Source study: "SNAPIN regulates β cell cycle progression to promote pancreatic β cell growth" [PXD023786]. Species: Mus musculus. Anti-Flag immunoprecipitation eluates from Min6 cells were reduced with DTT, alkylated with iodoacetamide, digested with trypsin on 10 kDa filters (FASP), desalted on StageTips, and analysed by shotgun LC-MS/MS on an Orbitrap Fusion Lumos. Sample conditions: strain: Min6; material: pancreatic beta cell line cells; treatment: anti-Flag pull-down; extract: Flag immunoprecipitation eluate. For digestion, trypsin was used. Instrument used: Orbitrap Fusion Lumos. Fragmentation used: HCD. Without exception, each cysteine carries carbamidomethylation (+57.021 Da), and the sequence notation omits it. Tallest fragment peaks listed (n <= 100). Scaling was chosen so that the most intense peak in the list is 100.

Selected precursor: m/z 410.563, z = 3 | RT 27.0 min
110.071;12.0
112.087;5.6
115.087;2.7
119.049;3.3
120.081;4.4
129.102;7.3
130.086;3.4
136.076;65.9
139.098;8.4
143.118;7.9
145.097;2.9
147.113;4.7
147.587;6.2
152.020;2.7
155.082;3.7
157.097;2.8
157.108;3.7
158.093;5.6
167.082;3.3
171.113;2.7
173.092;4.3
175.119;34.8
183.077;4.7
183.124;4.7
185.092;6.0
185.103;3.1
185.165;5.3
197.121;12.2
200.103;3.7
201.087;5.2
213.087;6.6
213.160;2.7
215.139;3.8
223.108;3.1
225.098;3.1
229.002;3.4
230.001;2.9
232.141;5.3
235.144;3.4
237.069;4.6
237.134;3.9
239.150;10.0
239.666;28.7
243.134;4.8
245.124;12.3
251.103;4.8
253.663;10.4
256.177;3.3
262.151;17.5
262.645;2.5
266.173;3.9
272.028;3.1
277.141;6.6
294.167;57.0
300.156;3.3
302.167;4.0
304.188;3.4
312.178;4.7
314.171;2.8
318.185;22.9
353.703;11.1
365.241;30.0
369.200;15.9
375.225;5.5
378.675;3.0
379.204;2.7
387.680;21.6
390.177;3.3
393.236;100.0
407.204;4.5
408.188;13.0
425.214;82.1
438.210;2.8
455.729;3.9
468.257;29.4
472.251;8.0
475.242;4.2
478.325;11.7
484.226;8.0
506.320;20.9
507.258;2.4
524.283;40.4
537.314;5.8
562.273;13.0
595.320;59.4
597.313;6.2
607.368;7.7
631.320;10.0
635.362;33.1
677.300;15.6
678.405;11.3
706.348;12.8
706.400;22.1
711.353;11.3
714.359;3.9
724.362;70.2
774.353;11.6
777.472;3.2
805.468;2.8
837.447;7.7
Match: RHVIEAVYSR [0.99]
Calculated monoisotopic mass: 1228.6677 Da
Matched intensity: 73%
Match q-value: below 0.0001
Organism: Mus musculus
Observed mass: 1228.667 Da
Residues the ladder does not order: R1-H2
Fragment annotation: 110.071 (imm(H)), 112.087 (imm(R-NH3)), 136.076 (imm(Y)), 143.118 (int(AV-CO)), 147.587 (b2^2), 157.108 (y1-H2O), 158.093 (y1-NH3), 171.113 (int(AV)), 173.092 (int(EA-CO)), 175.119 (y1), 183.077 (int(EA-H2O)), 185.165 (int(VI-CO)), 197.121 (b3^2), 201.087 (int(EA)), 213.160 (int(VI)), 215.139 (int(IE-CO)), 223.108 (int(YS-CO)), 237.134 (int(HV)), 243.134 (int(IE)), 245.124 (y2-NH3), 251.103 (int(YS)), 253.663 (b4^2), 262.151 (y2), 262.645 (y4^2), 266.173 (a2), 277.141 (b2-NH3), 294.167 (b2), 300.156 (int(EAV)), 314.171 (int(IEA)), 318.185 (b5^2), 353.703 (b6^2), 365.241 (a3), 375.225 (b3-H2O), 393.236 (b3), 407.204 (y3-H2O), 408.188 (y3-NH3), 425.214 (y3), 478.325 (a4), 506.320 (b4), 507.258 (y4-NH3), 524.283 (y4), 595.320 (y5), 607.368 (a5), 635.362 (b5), 678.405 (a6), 706.348 (y6-H2O), 706.400 (b6), 724.362 (y6), 777.472 (a7), 805.468 (b7), 837.447 (y7)
Looks chimeric with: VRPDYTAQNLDHGR/4 at m/z 411.21, with 232.141 (y2), 256.177 (b2), 369.200 (y3), 468.257 (b4), 484.226 (y4), 597.313 (y5), 631.320 (b5), 711.353 (y6)